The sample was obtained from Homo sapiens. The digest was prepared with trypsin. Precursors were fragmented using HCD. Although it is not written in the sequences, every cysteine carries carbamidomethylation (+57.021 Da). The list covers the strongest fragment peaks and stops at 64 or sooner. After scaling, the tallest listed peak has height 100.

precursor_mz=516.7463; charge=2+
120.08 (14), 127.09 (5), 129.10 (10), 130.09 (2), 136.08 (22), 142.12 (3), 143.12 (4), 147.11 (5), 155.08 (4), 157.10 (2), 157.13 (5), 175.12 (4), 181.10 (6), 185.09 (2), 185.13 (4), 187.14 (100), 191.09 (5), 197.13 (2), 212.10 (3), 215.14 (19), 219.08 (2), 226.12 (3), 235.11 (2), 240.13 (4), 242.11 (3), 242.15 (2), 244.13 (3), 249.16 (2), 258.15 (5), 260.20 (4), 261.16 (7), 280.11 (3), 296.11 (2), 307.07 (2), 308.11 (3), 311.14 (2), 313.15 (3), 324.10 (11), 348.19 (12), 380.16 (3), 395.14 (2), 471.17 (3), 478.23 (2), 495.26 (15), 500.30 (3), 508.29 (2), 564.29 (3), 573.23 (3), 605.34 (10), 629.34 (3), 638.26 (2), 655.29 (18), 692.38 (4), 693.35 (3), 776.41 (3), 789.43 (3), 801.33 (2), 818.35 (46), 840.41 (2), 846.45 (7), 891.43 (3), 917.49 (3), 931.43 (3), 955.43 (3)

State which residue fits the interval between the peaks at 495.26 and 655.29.
The difference is 160.03, which corresponds to cysteine (C) with carbamidomethylation, residue mass 160.03.

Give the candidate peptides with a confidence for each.
TLYCFSNK
Chance of being right: 99%

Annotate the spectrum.
187.14 → a2
818.35 → y6
136.08 → Imm-Y
215.14 → b2
655.29 → y5
495.26 → y4
120.08 → Imm-F
348.19 → y3
324.10 → int YC
129.10 → y1-H2O
261.16 → y2
147.11 → y1
308.11 → int CF
471.17 → int YCF
280.11 → int CF-CO
244.13 → y2-NH3
931.43 → y7
395.14 → int CFS
801.33 → y6-NH3
235.11 → int FS
638.26 → y5-NH3
130.09 → y1-NH3
197.13 → b2-H2O
296.11 → int YC-CO
478.23 → y4-NH3
Likely also present: LAGPSPYLGR/2 at m/z 515.79, with y1 175.12, b2 185.13, b3 242.15, y4 508.29, y5 605.34, y6 692.38, y7 789.43, y8 846.45, y9 917.49